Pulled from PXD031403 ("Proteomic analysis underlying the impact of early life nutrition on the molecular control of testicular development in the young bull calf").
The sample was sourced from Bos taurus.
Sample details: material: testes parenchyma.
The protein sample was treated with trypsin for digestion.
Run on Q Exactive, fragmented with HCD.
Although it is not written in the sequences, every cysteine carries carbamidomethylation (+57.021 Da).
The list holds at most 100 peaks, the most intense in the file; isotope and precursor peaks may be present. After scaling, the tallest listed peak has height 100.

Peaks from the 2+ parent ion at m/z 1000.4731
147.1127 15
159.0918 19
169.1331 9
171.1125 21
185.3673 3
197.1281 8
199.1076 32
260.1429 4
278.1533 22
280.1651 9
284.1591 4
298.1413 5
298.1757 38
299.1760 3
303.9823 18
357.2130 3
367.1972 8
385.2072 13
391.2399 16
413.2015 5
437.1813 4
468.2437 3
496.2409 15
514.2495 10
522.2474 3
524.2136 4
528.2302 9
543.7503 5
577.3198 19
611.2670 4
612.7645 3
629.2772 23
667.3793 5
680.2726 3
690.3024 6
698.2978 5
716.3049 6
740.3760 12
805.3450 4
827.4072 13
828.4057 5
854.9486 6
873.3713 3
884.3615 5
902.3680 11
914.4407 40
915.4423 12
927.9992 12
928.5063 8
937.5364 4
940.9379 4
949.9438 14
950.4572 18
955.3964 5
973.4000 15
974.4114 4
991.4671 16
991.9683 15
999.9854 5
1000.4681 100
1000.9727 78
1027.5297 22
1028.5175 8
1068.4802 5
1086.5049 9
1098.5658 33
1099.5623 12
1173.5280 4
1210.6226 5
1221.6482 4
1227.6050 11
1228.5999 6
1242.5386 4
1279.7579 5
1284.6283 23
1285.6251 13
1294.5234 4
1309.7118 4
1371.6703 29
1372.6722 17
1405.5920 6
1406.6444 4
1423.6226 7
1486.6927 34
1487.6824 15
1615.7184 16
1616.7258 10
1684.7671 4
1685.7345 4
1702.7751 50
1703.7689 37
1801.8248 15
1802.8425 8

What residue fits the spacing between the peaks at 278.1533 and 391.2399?
Difference 113.0866, in line with leucine or isoleucine (L/I) (residue mass 113.0841).

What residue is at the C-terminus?
Lysine (K).

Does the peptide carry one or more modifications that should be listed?
None to report.

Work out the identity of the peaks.
147.1127 = y1; 278.1533 = y2; 391.2399 = y3; 577.3198 = y4; 740.3760 = y5; 827.4072 = y6; 914.4407 = y7; 1027.5297 = y8; 1098.5658 = y9; 1227.6050 = y10; 1284.6283 = y11; 1371.6703 = y12; 1486.6927 = y13; 1615.7184 = y14; 1702.7751 = y15; 1801.8248 = y16; 949.9438 = y17²⁺; 199.1076 = b2; 298.1757 = b3; 385.2072 = b4; 514.2495 = b5; 629.2772 = b6; 716.3049 = b7; 902.3680 = b9; 973.4000 = b10; 1086.5049 = b11; 1173.5280 = b12; 1423.6226 = b14; 260.1429 = y2-H2O; 1684.7671 = y15-H2O; 1685.7345 = y15-NH3; 940.9379 = y17-H2O²⁺; 280.1651 = b3-H2O; 367.1972 = b4-H2O; 496.2409 = b5-H2O; 611.2670 = b6-H2O; 698.2978 = b7-H2O; 884.3615 = b9-H2O; 955.3964 = b10-H2O; 1068.4802 = b11-H2O; 1242.5386 = b13-H2O; 1405.5920 = b14-H2O; 171.1125 = a2; 357.2130 = a4; 991.4671 = p-H2O²⁺; 1000.4681 = p²⁺; 169.1331 = PV-CO internal; 197.1281 = PV internal; 284.1591 = PVS internal; 413.2015 = PVSE internal; 437.1813 = SYW internal; 524.2136 = SSYW internal; 528.2302 = PVSED internal; 159.0918 = Imm-W; 299.1760 = b3 13C; 828.4057 = y6 13C; 915.4423 = y7 13C; 974.4114 = b10 13C; 991.9683 = p-H2O²⁺ 13C; 1000.9727 = p²⁺ 13C; 1099.5623 = y9 13C; 1228.5999 = y10 13C; 1285.6251 = y11 13C; 1372.6722 = y12 13C; 1616.7258 = y14 13C; 1703.7689 = y15 13C; 1802.8425 = y16 13C

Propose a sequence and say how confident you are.
TPVSEDSGEALSSYWLMK - 0.99